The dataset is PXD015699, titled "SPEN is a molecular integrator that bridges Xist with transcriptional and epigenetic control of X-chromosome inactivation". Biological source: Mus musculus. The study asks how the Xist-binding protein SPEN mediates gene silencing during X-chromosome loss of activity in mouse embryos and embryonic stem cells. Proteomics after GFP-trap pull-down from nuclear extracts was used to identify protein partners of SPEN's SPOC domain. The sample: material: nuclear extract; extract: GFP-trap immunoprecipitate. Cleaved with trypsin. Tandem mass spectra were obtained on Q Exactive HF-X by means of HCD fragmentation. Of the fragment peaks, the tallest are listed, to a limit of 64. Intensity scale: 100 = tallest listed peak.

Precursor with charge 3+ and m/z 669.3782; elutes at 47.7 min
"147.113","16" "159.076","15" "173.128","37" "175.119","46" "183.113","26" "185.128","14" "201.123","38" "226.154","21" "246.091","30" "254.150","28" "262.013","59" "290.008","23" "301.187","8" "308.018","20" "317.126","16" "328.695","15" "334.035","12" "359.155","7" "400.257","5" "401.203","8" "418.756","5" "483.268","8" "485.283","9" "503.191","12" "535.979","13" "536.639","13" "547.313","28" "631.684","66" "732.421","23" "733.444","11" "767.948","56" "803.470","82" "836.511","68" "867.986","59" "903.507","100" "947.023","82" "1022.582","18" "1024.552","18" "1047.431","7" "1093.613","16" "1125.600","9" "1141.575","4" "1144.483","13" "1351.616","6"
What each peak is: 159.076 -> internal SA; 173.128 -> a(2); 175.119 -> y(1); 183.113 -> b(2)-H2O; 201.123 -> b(2); 254.150 -> b(3)-H2O; 359.155 -> internal SAEA; 401.203 -> b(4); 483.268 -> y(7)^2; 547.313 -> y(8)^2; 631.684 -> y(16)^3; 732.421 -> y(11)^2; 767.948 -> y(12)^2; 803.470 -> y(13)^2; 867.986 -> y(14)^2; 903.507 -> y(15)^2; 947.023 -> y(16)^2; 1024.552 -> b(10)-NH3; 1093.613 -> y(8)
ID: LSAEAAEKLKNRYIIMR, almost certain
Modified residues: none; Elemental formula: C88H152N26O25S; Calculated monoisotopic mass: 2005.1143 Da; Precursor error: -0.7 ppm; Matched intensity: 63%; Bond coverage: 9 of 16; Neutral mass: 2005.113 Da; Order not shown by the fragments: E7-L9, N11-M16